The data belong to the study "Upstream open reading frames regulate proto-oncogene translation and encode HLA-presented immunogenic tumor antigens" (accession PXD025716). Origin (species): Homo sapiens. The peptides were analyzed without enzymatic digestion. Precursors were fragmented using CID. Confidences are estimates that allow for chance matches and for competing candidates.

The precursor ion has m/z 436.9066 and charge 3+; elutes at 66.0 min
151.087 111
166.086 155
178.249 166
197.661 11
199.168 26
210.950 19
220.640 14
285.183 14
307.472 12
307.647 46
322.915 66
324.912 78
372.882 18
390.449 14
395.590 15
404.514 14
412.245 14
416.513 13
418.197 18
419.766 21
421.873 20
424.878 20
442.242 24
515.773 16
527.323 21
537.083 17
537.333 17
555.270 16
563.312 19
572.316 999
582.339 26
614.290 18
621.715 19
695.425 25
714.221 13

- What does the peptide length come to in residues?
  10 residues.

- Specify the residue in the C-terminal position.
  F (phenylalanine).

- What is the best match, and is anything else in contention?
  1. REAEQLRFLF (confidence 99%)

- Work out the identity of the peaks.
  y1 +F 166.086
y4 +RFL 582.339
y5 +L 695.425
y6++ +Q 412.245
b5 614.290
b5++ 307.647
b7++ +LR 442.242
b8++ +F 515.773
b9++ +L 572.316
b9-H2O++ 563.312

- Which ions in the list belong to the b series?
  b5, b7, b8 and b9.